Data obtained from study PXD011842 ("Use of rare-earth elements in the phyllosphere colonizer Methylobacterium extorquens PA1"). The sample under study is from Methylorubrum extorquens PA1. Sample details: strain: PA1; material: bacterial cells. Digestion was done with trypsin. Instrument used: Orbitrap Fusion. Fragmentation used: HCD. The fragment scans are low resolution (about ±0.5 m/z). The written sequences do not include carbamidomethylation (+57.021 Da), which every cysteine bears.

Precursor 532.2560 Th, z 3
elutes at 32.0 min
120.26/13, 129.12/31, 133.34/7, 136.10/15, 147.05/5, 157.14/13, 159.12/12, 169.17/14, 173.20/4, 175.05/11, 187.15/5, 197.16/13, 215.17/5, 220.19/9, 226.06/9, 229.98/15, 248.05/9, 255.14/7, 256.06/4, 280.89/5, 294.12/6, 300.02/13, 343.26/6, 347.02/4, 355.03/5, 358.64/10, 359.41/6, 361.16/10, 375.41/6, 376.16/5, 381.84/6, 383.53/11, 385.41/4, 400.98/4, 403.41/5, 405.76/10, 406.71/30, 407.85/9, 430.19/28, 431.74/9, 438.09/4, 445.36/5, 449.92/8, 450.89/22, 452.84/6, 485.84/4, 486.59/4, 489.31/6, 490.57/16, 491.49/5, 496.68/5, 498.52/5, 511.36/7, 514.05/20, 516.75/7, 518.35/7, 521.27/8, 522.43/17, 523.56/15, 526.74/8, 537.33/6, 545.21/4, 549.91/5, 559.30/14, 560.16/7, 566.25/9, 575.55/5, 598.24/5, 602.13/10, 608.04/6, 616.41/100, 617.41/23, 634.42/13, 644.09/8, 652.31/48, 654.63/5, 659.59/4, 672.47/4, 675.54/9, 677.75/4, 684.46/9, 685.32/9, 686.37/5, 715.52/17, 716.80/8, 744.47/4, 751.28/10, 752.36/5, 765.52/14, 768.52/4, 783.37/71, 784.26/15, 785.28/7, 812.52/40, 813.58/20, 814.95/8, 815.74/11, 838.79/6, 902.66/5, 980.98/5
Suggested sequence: KSDASYMPVGESAPR
How sure: high
Modified residues: none | Elemental formula: C67H107N19O24S | Explained intensity: 43% | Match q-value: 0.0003 | Order not fixed by the main ion series: K1-S5, A13-P14
Peaks accounted for: Imm-Y (136.10), y1 (175.05), y3 (343.26), y7++ (358.64), y8++ (406.71), y4 (430.19), b8-H2O++ (431.74), b5 (489.31), b9++ (490.57), y5 (559.30), y5 M+1 (560.16), y6 (616.41), y6 M+1 (617.41), b6 (652.31), y7 (715.52), b7 (783.37), b7 M+1 (784.26), y8 (812.52), y8 M+1 (813.58)